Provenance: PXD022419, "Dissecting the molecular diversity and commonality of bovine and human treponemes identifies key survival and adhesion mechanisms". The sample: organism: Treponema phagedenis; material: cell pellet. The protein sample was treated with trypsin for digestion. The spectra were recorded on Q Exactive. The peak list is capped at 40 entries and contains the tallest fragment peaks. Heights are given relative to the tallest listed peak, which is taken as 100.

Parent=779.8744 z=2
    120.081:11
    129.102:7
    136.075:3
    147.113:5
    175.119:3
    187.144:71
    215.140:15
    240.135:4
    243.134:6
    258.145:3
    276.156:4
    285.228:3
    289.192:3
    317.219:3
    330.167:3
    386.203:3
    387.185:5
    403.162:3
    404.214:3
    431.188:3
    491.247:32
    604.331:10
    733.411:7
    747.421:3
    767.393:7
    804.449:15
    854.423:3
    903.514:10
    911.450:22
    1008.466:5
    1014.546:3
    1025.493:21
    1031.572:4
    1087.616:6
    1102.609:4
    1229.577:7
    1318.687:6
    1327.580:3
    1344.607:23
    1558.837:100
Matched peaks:
- 120.081: imm. F
- 129.102: y1-H2O
- 136.075: imm. Y
- 147.113: y1
- 187.144: a2
- 215.140: b2
- 258.145: y2-H2O
- 276.156: y2
- 330.167: b3
- 386.203: y3-H2O
- 387.185: b4
- 404.214: y3
- 491.247: y4
- 604.331: y5
- 767.393: y6
- 854.423: y7
- 911.450: y8
- 1008.466: y9-NH3
- 1025.493: y9
- 1229.577: y11
- 1327.580: y12-NH3
- 1344.607: y12
Top candidate: TIDGFNGSYISQEK
Certainty: 99%
Other contenders: none
Modified residues: none
Explained intensity: 59%
Bonds covered: 12 of 13
Observed mass: 1557.734 Da